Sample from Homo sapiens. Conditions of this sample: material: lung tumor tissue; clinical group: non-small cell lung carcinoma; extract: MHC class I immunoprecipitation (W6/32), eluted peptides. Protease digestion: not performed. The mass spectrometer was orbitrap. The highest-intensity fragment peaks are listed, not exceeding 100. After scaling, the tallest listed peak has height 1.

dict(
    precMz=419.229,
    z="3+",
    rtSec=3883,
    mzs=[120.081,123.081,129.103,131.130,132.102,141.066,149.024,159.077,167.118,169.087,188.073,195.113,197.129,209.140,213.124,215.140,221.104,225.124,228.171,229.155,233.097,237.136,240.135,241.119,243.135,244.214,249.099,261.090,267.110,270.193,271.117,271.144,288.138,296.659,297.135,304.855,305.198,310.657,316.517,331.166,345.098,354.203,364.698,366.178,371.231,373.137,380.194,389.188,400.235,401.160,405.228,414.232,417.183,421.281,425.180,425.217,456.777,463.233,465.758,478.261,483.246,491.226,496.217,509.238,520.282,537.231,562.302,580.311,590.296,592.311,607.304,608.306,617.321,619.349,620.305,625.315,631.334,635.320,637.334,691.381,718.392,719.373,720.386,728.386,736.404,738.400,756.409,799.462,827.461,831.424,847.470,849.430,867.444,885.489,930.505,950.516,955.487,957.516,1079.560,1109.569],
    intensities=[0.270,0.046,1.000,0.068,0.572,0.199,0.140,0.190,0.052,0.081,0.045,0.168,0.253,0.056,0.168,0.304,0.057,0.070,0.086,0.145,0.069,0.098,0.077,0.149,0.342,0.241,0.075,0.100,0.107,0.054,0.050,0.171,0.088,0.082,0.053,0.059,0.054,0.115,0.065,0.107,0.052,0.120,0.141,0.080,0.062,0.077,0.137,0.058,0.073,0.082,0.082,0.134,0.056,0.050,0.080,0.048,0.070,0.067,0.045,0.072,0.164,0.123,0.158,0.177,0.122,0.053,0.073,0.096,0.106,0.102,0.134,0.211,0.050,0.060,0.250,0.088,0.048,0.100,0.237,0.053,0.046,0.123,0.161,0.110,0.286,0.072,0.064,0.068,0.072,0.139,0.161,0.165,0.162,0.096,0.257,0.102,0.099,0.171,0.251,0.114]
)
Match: KELEHVKMEL
ID confidence: confident, 99%
Theoretical neutral mass: 1254.6642 Da
Matched intensity: 29%
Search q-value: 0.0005
Protein match: Filamin A-interacting protein 1-like (FILIP1L, Q4L180)
Protein's organism: Homo sapiens
Precursor neutral mass: 1254.665 Da
Residues the ladder does not order: K1-L3, K7-E9
What each peak is: 132.10 (y1) | 240.14 (b2-H2O) | 241.12 (b2-NH3) | 243.14 (y2-H2O) | 310.66 (b5-NH3²⁺) | 354.20 (b3-NH3) | 366.18 (internal EHV) | 371.23 (b3) | 380.19 (internal LEH) | 389.19 (internal KME) | 483.25 (b4-NH3) | 509.24 (internal ELEH) | 520.28 (y4) | 619.35 (y5) | 620.31 (b5-NH3) | 637.33 (b5) | 718.39 (b6-H2O) | 719.37 (b6-NH3) | 736.40 (b6) | 738.40 (y6-H2O) | 756.41 (y6) | 847.47 (b7-NH3) | 867.44 (y7-H2O) | 1109.57 (y9-H2O)